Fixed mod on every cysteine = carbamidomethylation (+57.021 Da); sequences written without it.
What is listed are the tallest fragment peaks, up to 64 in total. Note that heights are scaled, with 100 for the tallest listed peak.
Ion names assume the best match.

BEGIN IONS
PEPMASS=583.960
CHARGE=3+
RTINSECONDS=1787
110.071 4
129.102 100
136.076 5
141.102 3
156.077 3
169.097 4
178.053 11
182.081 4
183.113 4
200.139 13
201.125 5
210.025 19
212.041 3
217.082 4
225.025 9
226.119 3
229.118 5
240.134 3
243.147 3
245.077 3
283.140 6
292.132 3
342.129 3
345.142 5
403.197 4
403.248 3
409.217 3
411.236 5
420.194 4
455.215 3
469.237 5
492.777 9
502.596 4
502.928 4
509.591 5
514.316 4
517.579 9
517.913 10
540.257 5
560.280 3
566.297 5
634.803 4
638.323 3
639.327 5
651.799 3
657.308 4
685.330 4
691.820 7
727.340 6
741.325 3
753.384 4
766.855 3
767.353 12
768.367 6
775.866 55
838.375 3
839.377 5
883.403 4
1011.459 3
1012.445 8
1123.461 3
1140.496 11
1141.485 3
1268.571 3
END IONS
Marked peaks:
- y1, 182.081
- y3, 409.217
- y4, 540.257
- y5, 639.327
- y6, 768.367
- y7, 883.403
- y8, 1012.445
- y9, 1140.496
- y10^2+, 634.803
- y11^2+, 691.820
- y12^2+, 727.340
- y13^2+, 775.866
- y13^3+, 517.579
- y14^3+, 560.280
- b2, 200.139
- y9-17, 1123.461
- y13-18^2+, 766.855
- y13-17^2+, 767.353
- b2-17, 183.113
- int PAN, 283.140
- int KPAN, 411.236
- Imm-Y, 136.076
- y13^3+ iso1, 517.913
Peptide: AKPANKQEDEVMRAY [firm]
Modified residues: none | Elemental formula: C74H120N22O25S | Monoisotopic mass: 1748.8516 Da | Intensity explained: 41% | Neutral mass: 1748.858 Da | Residues the ladder does not order: R13-A14

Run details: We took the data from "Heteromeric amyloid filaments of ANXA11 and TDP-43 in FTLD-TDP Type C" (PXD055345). The sample originates from Homo sapiens. Protein digestion was performed with chymotrypsin. Acquisition details: instrument Q Exactive Plus, fragmentation HCD.